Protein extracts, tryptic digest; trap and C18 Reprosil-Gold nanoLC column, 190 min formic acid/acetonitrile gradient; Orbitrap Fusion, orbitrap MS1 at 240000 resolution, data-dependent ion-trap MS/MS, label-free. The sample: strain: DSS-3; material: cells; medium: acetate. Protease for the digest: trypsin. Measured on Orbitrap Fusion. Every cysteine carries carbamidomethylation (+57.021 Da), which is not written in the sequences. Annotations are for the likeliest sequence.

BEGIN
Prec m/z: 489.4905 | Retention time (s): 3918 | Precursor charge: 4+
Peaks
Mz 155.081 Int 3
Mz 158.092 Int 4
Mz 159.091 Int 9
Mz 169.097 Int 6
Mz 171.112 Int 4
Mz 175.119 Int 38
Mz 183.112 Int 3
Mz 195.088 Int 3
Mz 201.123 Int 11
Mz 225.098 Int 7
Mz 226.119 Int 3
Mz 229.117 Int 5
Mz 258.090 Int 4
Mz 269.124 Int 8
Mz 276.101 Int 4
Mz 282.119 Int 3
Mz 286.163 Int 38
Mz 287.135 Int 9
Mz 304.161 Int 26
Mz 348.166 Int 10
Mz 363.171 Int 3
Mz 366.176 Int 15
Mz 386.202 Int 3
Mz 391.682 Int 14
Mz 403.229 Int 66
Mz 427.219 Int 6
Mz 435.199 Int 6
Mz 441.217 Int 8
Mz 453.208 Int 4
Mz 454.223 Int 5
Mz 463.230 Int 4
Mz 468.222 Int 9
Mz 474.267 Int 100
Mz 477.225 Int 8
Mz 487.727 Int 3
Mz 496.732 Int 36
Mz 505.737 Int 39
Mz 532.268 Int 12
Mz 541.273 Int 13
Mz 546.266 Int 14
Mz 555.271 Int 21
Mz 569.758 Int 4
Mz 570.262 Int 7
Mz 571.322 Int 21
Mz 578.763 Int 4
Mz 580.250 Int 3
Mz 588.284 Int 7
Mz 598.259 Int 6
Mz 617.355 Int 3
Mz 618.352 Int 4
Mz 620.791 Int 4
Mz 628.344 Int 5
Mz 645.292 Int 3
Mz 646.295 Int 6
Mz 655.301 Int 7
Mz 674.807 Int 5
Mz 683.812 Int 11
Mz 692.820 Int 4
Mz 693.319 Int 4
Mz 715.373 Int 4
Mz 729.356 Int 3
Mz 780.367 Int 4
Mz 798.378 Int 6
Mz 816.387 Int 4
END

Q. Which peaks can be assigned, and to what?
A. 155.081 [int. GP]; 158.092 [y1-NH3+]; 169.097 [int. PA]; 171.112 [int. AV]; 175.119 [y1+]; 195.088 [int. HG]; 201.123 [a2+]; 225.098 [int. HS]; 226.119 [int. GPA]; 229.117 [b2+]; 258.090 [int. MSG-H2O]; 276.101 [int. MSG]; 282.119 [int. SHG]; 286.163 [y5++]; 287.135 [y2-NH3+]; 304.161 [y2+]; 348.166 [b3-H2O+]; 366.176 [b3+]; 386.202 [y3-NH3+]; 403.229 [y3+]; 435.199 [b4-H2O+]; 453.208 [b4+]; 468.222 [b8-H2O++]; 474.267 [y4+]; 477.225 [b8++]; 496.732 [b9-H2O++]; 505.737 [b9++]; 546.266 [b10-H2O++]; 555.271 [b10++]; 571.322 [y5+]; 598.259 [b5-H2O+]; 620.791 [b11++]; 628.344 [y6+]; 655.301 [b12-H2O++]; 683.812 [b13-H2O++]; 692.820 [b13++]; 693.319 [b13++ M+1]; 715.373 [y7+]; 729.356 [b6+]; 798.378 [b7-H2O+]; 816.387 [b7+]

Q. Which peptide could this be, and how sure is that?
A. EVHSYISHGVMSGPAVER (confidence 99%)

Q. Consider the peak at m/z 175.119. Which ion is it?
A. The ion observed at m/z 175.119 is y1+. It represents the last residue (R), charge 1+.